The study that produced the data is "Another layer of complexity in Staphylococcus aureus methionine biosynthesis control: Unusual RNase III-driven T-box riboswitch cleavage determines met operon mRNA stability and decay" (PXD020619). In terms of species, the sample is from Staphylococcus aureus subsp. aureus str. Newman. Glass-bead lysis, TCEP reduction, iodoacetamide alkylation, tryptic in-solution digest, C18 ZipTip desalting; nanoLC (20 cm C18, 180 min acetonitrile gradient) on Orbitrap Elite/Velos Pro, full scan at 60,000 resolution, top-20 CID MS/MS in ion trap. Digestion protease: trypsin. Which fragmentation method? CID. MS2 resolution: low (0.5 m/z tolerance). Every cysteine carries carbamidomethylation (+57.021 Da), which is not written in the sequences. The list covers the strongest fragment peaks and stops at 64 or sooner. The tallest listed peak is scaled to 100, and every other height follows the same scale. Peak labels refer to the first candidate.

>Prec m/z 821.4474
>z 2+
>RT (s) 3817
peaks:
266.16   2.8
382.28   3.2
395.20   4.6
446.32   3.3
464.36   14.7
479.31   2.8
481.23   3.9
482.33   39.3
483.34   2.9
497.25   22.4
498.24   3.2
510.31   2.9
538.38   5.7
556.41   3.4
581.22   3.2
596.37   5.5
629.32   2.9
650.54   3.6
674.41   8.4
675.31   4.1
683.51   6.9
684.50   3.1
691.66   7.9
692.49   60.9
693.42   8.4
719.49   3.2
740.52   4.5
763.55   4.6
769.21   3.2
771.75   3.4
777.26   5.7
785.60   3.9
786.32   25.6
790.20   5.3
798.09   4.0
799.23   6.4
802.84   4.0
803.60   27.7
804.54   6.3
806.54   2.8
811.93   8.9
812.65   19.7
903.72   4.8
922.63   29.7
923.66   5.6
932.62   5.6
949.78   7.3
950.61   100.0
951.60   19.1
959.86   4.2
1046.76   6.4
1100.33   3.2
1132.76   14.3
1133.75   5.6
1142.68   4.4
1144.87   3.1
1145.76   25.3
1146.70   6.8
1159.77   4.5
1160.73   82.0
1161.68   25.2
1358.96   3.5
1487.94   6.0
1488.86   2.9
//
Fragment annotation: y(4) at 482.33 | y(6) +PL at 692.49 | y(10) at 1046.76 | y(11) +V at 1145.76 | b(4) at 382.28 | b(5) +D at 497.25 | b(6) +V at 596.37 | b(7) +S at 683.51 | b(8) +G at 740.52 | b(10) +PI at 950.61 | b(12) +PL at 1160.73 | b(14) +PT at 1358.96 | b(15) +E at 1487.94 | y(2)-18 at 266.16 | y(4)-18 at 464.36 | y(6)-18 at 674.41 | b(5)-18 at 479.31 | b(10)-18 at 932.62 | b(12)-18 at 1142.68 | a(10) at 922.63 | a(12) at 1132.76 | parent-18^2+ at 812.65 | y(4) isotope at 483.34 | b(5) isotope at 498.24 | y(6)-18 isotope at 675.31 | b(7) isotope at 684.50 | y(6) isotope at 693.42 | b(10) isotope at 951.60 | y(11) isotope at 1146.70 | b(12) isotope at 1161.68 | b(15) isotope at 1488.86
Proposed peptide: R[+10.0083]SGADVSGPIPLPTEK[+8.0142] (confident, 99%)
Modified residues: a heavy SILAC label on R1 and a heavy SILAC label on K16; Formula: C58[13C]12H118N14[15N]6O24; Calculated mass: 1640.8853 Da; Mass error: -3.0 ppm; Explained intensity: 74%; Bonds covered: 9 of 15; Source protein: Small ribosomal subunit protein uS10 (rpsJ, A6QJ93); Residues: 31-46; Precursor neutral mass: 1640.880 Da; Residues whose order the peaks leave open: R1-A4, P9-I10, P11-L12, P13-T14